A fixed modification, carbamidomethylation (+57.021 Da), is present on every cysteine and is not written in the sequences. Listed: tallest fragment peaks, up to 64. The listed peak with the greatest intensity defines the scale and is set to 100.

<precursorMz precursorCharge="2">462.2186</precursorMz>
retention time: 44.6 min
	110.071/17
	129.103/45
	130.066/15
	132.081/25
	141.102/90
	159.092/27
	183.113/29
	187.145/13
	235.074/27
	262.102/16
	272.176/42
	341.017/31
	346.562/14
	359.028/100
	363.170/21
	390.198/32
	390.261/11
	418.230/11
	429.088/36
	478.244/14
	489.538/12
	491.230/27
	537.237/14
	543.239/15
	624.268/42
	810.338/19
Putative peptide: IWSM[Oxidation]KQD
Estimated probability: 0.99
Monoisotopic mass: 922.4219 Da; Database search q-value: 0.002; Specificity: one end was not made by the enzyme; Stretches of unproven order: Q6-D7
Peak identities:
159.092  imm(W)
262.102  y2
272.176  a2
363.170  SM[Oxidation]K internal
390.198  y3
491.230  SM[Oxidation]KQ internal
537.237  y4
624.268  y5
810.338  y6

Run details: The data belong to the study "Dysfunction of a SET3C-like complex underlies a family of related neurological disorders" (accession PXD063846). This sample is of Mus musculus origin. Protease for the digest: trypsin. Fragmentation: HCD.